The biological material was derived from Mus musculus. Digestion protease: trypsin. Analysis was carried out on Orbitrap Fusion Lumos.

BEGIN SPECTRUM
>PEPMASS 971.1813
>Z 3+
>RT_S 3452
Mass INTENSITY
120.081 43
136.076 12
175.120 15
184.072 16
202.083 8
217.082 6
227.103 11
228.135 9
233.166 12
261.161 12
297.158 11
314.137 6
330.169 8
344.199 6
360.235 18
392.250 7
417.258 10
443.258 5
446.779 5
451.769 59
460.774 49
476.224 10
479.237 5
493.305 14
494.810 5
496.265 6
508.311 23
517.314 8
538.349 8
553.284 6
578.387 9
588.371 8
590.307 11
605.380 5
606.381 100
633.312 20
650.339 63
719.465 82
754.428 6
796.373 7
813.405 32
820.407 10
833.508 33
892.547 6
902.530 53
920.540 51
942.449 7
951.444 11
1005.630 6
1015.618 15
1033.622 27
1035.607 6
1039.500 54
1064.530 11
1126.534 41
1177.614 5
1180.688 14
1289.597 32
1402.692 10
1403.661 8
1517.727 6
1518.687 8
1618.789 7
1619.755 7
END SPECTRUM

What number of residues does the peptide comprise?
The peptide is 23 residues long.

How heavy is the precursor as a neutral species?
The neutral mass is 2910.522 Da, from (m/z − 1.00728) × 3.

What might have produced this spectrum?
[+304.2071]-STLINSLFLTDLYSPEYPGPSHR
Posterior probability: 99%
Other possibilities: none close

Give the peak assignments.
- 606.381: b3
- 719.465: b4
- 650.339: y6
- 1039.500: y9
- 902.530: b6-18
- 920.540: b6
- 120.081: Imm-F
- 1126.534: y10
- 833.508: b5
- 813.405: y7
- 1289.597: y11
- 1033.622: b7
- 633.312: y6-17
- 184.072: NS-18 internal
- 1015.618: b7-18
- 175.120: y1
- 1180.688: b8
- 233.166: LF-28 internal
- 136.076: Imm-Y
- 261.161: LF internal
- 227.103: PE internal
- 476.224: PGPSH internal
- 1402.692: y12
- 228.135: IN internal
- 578.387: a3
- 202.083: NS internal
- 588.371: b3-18
- 330.169: LTD internal
- 392.250: b1
- 796.373: y7-17
- 942.449: y8
- 553.284: y5
- 496.265: y4
- 217.082: TD internal
- 1005.630: a7
- 314.137: SPE internal
- 892.547: a6
- 479.237: y4-17
Likely also present: [+304.2071]-EQEEMLLMSSPLIAPAITNSK[+304.2071], charge 3, m/z 970.87; its peaks: b4 820.407, b5 951.444, b6 1064.530, b7 1177.614